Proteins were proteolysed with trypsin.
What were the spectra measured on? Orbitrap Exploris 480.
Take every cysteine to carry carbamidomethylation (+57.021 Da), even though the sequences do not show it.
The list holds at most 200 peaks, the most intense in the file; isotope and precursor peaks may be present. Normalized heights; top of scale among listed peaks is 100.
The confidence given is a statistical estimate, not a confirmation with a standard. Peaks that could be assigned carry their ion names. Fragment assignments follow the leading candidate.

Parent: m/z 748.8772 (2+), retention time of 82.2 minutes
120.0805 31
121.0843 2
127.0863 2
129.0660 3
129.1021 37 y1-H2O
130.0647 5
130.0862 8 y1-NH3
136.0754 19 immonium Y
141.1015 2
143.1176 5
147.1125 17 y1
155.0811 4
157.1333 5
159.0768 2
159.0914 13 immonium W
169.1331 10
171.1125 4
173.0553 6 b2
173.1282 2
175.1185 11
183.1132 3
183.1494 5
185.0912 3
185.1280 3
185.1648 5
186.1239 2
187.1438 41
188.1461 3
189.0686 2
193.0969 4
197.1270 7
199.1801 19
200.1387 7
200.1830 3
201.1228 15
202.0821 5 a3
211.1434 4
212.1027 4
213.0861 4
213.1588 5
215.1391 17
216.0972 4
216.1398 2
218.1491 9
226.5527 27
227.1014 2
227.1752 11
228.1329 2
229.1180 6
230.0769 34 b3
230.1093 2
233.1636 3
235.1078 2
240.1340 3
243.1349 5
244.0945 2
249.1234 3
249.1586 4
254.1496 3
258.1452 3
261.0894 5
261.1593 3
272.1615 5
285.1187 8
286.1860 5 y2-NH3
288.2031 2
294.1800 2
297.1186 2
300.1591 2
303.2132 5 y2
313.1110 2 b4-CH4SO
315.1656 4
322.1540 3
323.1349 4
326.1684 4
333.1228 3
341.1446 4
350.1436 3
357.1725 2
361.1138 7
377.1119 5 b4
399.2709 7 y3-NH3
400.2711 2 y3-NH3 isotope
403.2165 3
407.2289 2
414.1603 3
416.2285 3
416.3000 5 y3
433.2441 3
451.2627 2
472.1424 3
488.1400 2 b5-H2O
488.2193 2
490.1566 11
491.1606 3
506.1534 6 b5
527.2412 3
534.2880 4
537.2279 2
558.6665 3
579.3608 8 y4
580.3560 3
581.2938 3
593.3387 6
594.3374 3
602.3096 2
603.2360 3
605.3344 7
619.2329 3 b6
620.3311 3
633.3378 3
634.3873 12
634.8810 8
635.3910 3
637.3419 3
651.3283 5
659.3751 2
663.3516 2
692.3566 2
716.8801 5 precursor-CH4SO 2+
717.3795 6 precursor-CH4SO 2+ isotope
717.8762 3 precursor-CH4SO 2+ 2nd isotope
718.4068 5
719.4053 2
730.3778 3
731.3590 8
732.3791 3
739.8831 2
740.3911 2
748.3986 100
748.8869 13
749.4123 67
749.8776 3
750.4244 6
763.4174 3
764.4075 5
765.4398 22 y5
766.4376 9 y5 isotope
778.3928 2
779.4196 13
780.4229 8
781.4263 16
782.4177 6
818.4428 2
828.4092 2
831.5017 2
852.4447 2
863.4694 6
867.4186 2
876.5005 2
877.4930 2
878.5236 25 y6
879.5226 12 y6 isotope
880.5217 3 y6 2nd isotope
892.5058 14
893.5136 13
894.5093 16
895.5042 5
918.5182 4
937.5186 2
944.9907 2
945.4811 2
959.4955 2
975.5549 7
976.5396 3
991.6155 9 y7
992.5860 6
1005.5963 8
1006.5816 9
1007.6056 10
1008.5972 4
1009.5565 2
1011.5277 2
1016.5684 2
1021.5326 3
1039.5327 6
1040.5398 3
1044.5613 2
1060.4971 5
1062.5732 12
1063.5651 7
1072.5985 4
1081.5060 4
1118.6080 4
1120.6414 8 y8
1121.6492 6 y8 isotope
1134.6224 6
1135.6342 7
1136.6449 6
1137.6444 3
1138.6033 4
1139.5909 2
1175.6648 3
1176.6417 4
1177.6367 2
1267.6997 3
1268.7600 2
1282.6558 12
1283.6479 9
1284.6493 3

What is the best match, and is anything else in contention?
DGGM[Oxidation]EIIWYLRK (probable, 90%)

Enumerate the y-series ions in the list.
y1, y2, y3, y4, y5, y6, y7 and y8.

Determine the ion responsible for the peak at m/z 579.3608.
The ion observed at m/z 579.3608 is y4. It represents the last 4 residues (YLRK), charge 1+.